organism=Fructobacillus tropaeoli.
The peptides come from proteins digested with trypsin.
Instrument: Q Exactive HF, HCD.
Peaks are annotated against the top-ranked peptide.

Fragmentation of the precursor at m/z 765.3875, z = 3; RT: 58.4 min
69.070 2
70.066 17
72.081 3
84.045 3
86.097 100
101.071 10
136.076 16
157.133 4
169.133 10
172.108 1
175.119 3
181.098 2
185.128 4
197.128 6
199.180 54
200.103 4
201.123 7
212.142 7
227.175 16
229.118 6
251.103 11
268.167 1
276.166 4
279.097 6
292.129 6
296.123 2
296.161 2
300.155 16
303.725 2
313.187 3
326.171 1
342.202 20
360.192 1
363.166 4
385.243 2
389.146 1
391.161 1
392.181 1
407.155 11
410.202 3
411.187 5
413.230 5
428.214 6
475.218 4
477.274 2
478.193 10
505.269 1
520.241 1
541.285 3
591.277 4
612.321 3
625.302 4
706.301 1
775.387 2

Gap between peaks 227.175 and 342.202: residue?
A difference of 115.027 is observed; it matches aspartate (D), residue mass 115.027.

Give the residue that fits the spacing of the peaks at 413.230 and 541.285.
The distance between the peaks is 128.055, which fits the residue mass of glutamine (Q), 128.059.

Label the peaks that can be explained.
70.066 = imm(P); 72.081 = imm(V); 84.045 = imm(Q-17); 86.097 = imm(L/I); 101.071 = imm(Q); 136.076 = imm(Y); 157.133 = internal-AI-28; 169.133 = internal-PV-28; 172.108 = internal-QA-28; 175.119 = y1; 185.128 = internal-AI; 197.128 = internal-PV; 199.180 = a2; 200.103 = internal-QA; 201.123 = internal-ID-28; 227.175 = b2; 229.118 = internal-ID; 251.103 = internal-DY-28; 276.166 = y2; 279.097 = internal-DY; 292.129 = internal-YQ; 300.155 = internal-AID; 313.187 = internal-QAI; 326.171 = internal-DIP; 342.202 = b3; 360.192 = internal-PVY; 363.166 = internal-YQA; 392.181 = internal-IDY; 407.155 = internal-DYQ; 413.230 = y3; 428.214 = internal-QAID; 475.218 = internal-PVYD; 477.274 = a4; 478.193 = internal-DYQA; 505.269 = b4; 520.241 = internal-IDYQ; 541.285 = y4; 612.321 = y5; 625.302 = y10(2+); 775.387 = y6

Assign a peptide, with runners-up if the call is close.
LIDYQAIDIPVYDYAQHTR
How sure: firm, 99%

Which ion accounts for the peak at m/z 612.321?
That's y5 at m/z 612.321, in other words the last 5 residues (AQHTR), charge 1+.

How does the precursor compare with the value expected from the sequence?
The calculated m/z is 765.3866, so the error is +1.2 ppm.

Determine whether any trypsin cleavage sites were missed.
No missed sites.